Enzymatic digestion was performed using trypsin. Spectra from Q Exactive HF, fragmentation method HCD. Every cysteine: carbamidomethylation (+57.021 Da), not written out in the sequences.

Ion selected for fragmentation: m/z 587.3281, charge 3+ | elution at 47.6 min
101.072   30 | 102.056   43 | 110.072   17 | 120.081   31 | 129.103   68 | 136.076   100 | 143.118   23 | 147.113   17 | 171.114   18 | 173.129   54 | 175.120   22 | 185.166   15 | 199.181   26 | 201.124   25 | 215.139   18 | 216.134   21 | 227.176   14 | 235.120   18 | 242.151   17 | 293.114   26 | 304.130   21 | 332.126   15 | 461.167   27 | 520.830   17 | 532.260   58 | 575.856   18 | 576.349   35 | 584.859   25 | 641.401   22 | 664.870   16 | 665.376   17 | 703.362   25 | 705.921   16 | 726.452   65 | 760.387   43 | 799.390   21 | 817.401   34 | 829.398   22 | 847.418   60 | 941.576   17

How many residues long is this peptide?
Peptide length = 15 residues.

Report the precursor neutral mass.
1758.962 Da, obtained as 3 × (m/z − 1.00728).

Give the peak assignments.
175.120 (y1 +R) | 726.452 (y6) | 941.576 (y8 +SK) | 520.830 (y9 2+ +V) | 584.859 (y10 2+ +Q) | 641.401 (y11 2+ +L) | 705.921 (y12 2+ +E) | 575.856 (y10-H2O 2+) | 576.349 (y10-NH3 2+) | 332.126 (b3-H2O) | 461.167 (b4-H2O) | 102.056 (a1) | 101.072 (imm(Q)) | 136.076 (imm(Y))

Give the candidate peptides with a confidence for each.
* EGYELQVSKPEVILR [firm, 99%]
Likely also present: GFHFIGTGVSGGEEGALK, 3+, precursor 588.30. Ions: 147.113 (y1) | 703.362 (y7) | 760.387 (y8) | 817.401 (b8) | 847.418 (y9)